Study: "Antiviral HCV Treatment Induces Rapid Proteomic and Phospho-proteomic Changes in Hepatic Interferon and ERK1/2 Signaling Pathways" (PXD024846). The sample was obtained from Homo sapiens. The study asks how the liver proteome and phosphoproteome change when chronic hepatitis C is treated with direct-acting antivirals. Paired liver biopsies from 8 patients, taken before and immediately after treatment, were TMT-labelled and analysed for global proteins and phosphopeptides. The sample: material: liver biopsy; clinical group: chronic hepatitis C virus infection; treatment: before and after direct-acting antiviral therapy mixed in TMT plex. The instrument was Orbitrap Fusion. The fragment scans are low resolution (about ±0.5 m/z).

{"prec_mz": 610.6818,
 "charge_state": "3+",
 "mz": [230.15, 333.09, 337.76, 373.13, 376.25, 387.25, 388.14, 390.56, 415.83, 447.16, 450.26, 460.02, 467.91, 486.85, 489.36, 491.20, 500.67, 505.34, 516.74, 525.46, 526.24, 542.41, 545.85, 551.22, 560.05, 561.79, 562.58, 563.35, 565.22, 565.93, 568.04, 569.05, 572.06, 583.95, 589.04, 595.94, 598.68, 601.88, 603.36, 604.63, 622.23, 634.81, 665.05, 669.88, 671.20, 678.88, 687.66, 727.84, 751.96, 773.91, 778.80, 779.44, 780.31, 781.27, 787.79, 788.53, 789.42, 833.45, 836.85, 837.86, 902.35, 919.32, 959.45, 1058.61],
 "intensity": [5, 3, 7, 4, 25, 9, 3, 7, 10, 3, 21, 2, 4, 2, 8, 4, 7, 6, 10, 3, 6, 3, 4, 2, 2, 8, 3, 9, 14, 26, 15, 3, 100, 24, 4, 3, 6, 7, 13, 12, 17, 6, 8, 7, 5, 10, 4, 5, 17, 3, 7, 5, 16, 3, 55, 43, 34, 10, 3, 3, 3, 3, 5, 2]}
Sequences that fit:
* [TMT6plex]-SK[TMT6plex]VGS[Phospho]TENIK[TMT6plex] (fairly confident)
PTMs: a TMT 6/10/11-plex tag on the N-terminus, a TMT 6/10/11-plex tag on K2, phosphorylation on S5 and a TMT 6/10/11-plex tag on K10
Molecular formula: C68[13C]12H140N16[15N]3O26P
Calculated monoisotopic mass: 1829.0268 Da
Error: -1.8 ppm
Taxon: Homo sapiens
Measured neutral mass: 1829.024 Da
Ions assigned: y1+ at 376.25; b3++ at 387.25; b4++ at 415.83; b5-H3PO4++ at 450.26; y2+ at 489.36; b7-H3PO4++ at 565.22; y3+ at 603.36; parent-H2O+++ at 604.63; b8-H3PO4++ at 622.23; b9-H3PO4++ at 678.88; b9++ at 727.84; y5+ at 833.45; y7-H3PO4+ at 959.45; y8-H3PO4+ at 1058.61